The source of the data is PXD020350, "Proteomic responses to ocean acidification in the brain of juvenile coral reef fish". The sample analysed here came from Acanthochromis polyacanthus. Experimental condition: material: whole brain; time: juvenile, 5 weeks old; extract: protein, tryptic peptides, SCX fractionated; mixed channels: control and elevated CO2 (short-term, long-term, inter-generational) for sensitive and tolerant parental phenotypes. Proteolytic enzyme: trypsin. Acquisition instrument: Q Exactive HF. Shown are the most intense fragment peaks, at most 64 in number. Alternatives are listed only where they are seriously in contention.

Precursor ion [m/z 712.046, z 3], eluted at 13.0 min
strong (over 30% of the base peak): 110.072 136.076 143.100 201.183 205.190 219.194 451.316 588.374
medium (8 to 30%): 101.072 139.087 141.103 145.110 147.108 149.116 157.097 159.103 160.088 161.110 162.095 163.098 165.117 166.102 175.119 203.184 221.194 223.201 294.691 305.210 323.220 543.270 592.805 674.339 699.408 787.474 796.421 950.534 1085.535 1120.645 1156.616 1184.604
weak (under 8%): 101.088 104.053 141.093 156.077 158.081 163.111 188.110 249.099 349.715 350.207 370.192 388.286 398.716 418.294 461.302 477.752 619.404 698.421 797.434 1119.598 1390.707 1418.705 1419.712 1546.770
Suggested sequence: [iTRAQ8plex]-GRYDGTMVYAQHK[iTRAQ8plex]
Est. probability: 99%
Calculated monoisotopic mass: 2133.1251 Da
Explained intensity: 39%
Bond coverage: 8 of 12
Protein's organism: Acanthochromis polyacanthus
Observed mass: 2133.116 Da
Stretches of unproven order: G1-D4, G5-T6
Labelled peaks:
101.072 immonium Q
104.053 immonium M
110.072 immonium H
136.076 immonium Y
294.691 y2 2+
305.210 whole tag
350.207 y3-NH3 2+
398.716 b4 2+
451.316 y1
477.752 b6 2+
543.270 b7 2+
588.374 y2
592.805 b8 2+
674.339 b9 2+
698.421 y3-H2O
699.408 y3-NH3
787.474 y4
796.421 b4
950.534 y5
1085.535 b7
1156.616 a8
1184.604 b8
1390.707 a10
1418.705 b10
1419.712 b10 M+1
1546.770 b11